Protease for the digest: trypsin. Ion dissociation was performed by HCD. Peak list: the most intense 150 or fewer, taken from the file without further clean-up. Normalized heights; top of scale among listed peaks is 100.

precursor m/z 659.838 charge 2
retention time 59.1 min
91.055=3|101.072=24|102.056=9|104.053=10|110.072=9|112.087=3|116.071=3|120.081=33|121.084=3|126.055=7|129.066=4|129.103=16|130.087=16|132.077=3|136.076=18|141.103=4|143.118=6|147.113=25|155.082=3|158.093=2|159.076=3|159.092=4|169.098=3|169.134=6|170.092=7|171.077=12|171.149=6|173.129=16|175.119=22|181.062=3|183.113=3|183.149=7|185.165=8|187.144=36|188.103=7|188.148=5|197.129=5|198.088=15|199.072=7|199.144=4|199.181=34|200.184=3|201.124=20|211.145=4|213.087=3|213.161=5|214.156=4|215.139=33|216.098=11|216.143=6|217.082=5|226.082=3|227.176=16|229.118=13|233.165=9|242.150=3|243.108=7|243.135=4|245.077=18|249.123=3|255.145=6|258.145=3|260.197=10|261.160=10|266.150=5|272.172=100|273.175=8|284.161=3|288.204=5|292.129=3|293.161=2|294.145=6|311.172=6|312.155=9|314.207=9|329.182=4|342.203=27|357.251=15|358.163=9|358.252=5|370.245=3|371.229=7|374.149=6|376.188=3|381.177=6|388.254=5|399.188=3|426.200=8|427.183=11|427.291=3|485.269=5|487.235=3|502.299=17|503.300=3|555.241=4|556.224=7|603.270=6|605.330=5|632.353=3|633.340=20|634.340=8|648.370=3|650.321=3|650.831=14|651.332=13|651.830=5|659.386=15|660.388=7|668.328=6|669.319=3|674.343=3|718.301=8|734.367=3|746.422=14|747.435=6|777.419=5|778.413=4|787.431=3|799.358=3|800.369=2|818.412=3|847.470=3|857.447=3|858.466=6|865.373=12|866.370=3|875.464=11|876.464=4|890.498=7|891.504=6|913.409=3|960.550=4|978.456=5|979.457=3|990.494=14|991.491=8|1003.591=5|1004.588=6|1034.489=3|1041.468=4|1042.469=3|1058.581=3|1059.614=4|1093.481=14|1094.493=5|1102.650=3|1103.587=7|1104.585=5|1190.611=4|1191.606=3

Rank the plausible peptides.
QSLDELMNQLK [0.99]

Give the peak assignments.
y1: 147.113
a1: 101.072
y5: 633.340
y4: 502.299
y1-H2O: 129.103
y1-NH3: 130.087
b2-H2O: 198.088
y6: 746.422
y8: 990.494
precursor-H2O^2: 650.831
precursor-H2O^2+i: 651.332
b4-NH3: 427.183
b2: 216.098
y7: 875.464
y2: 260.197
Imm-M: 104.053
Imm-E: 102.056
b3-NH3: 312.155
internal LDE: 358.163
y5+i: 634.340
y8+i: 991.491
b4-H2O: 426.200
y3-NH3: 371.229
y9: 1103.587
b5-NH3: 556.224
a2: 188.103
b2-NH3: 199.072
internal MNQ: 374.149
b3-H2O: 311.172
b6-H2O: 668.328
y9+i: 1104.585
precursor-H2O^2+2i: 651.830
y3: 388.254
y4-NH3: 485.269
y10: 1190.611
y7+i: 876.464
b5-H2O: 555.241
b3: 329.182
b9-H2O: 1041.468
b9-H2O+i: 1042.469
y4+i: 503.300
b8-H2O: 913.409
y8-NH3^2: 487.235
y3-H2O: 370.245
y10+i: 1191.606
Likely co-fragmented peptide: TLVLLEYQPIK (2+), giving b2 215.139, b3 314.207, y3 357.251, b4 427.291, y5 648.370, y6 777.419, y7 890.498, y9 1102.650